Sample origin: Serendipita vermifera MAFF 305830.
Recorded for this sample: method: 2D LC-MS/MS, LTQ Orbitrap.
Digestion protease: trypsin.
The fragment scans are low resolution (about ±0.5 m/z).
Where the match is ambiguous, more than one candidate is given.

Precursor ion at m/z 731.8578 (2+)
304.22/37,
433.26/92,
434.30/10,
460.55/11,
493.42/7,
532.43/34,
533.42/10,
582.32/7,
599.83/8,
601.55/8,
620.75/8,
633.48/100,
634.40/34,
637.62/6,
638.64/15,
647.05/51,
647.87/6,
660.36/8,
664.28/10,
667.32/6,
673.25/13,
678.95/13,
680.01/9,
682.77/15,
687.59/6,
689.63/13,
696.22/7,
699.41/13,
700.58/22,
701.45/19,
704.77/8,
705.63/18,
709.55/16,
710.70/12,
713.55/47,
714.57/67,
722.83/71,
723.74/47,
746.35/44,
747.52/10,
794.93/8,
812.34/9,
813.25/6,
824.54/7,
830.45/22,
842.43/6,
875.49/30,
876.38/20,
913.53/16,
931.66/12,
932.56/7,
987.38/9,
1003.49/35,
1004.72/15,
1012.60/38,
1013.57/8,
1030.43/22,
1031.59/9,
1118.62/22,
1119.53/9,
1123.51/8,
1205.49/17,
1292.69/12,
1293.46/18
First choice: VASSDQELTVEER
Confidence: secure
Mods: none
Elemental formula: C59H99N17O26
Calculated mass: 1461.6947 Da
Explained intensity: 61%
Bond coverage: 10 of 12
Source protein: 14-3-3 domain-containing protein (M408DRAFT_202040, A0A0C3AMT4)
Residues: 29-41
Identified fragments: 633.48 [y5], 433.26 [y3], 722.83 [precursor-H2O 2+], 647.05 [y11 2+], 746.35 [y6], 1012.60 [b10-H2O], 304.22 [y2], 1003.49 [y8], 634.40 [y5 isotope], 532.43 [y4], 875.49 [y7], 1030.43 [b10], 830.45 [b8], 1118.62 [y9], 876.38 [y7 isotope], 1205.49 [y10], 913.53 [b9-H2O], 699.41 [b7-H2O], 1292.69 [y11], 931.66 [b9], 434.30 [y3 isotope], 747.52 [y6 isotope], 533.42 [y4 isotope], 1031.59 [b10 isotope], 812.34 [b8-H2O], 1119.53 [y9 isotope], 932.56 [b9 isotope], 493.42 [y8-H2O 2+]